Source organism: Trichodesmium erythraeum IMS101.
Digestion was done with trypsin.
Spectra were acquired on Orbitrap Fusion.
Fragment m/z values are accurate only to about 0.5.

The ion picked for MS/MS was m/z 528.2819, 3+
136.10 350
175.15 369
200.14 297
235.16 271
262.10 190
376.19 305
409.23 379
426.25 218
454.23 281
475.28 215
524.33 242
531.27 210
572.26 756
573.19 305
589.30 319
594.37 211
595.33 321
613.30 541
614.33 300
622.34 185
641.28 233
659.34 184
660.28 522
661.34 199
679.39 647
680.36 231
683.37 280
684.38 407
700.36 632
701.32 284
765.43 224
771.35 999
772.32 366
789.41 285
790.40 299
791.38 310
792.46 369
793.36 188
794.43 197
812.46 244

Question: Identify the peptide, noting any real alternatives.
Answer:
* KIQATAAQAQYFSR (high)

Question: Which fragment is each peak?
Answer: y1 at 175.15, y2 at 262.10, y3 at 409.23, y4 at 572.26, y5 at 700.36, y6 at 771.35, b6 at 613.30, b7 at 684.38, b8 at 812.46, y5-NH3 at 683.37, b5-H2O at 524.33, b6-H2O at 595.33, b8-H2O at 794.43, imm Y at 136.10, y4 M+1 at 573.19, y5 M+1 at 701.32, y6 M+1 at 772.32